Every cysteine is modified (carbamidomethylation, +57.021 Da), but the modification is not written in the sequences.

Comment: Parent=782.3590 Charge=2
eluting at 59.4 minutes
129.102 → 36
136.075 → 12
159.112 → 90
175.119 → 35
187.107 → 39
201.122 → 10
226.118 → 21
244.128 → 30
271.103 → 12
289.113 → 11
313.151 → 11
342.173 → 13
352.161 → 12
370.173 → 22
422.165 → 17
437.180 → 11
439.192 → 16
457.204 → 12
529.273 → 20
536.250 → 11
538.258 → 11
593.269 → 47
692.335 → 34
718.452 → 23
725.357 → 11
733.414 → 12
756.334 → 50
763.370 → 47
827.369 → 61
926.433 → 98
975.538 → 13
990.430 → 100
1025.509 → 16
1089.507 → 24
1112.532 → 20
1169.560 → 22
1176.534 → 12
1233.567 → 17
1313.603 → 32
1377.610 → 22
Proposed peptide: SVGSGSVYAYGVM(ox)DR
ID confidence: 99%
Precursor error: -0.0 ppm; Intensity explained: 83%; Cleavages seen: 12 of 14; Protein's organism: Mus musculus; Observed mass: 1562.703 Da; Peptide ends: one end was not made by the enzyme
Assigned peaks: y1 +R at 175.119, y3 +M(ox)D at 437.180, y4 +V at 536.250, y5 +G at 593.269, y6 +Y at 756.334, y7 +A at 827.369, y8 +Y at 990.430, y9 +V at 1089.507, y10 +S at 1176.534, y11 +G at 1233.567, y13 +GS at 1377.610, b2 +SV at 187.107, b3 +G at 244.128, y5-CH4SO at 529.273, y6-CH4SO at 692.335, y7-CH4SO at 763.370, y8-CH4SO at 926.433, y9-CH4SO at 1025.509, y10-CH4SO at 1112.532, y11-CH4SO at 1169.560, y13-CH4SO at 1313.603, b3-H2O at 226.118, b4-H2O at 313.151, b5-H2O at 370.173, b6-H2O at 457.204, a2 at 159.112, internal-GSGS at 289.113, Imm-Y at 136.075

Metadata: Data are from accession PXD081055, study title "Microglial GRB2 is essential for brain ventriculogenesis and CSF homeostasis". Source organism: Mus musculus. Conditions of this sample: material: whole brain; genotype: wild type (Grb2 fl/fl control). Protein digestion was performed with trypsin. Instrument: Q Exactive Plus; fragmentation: HCD.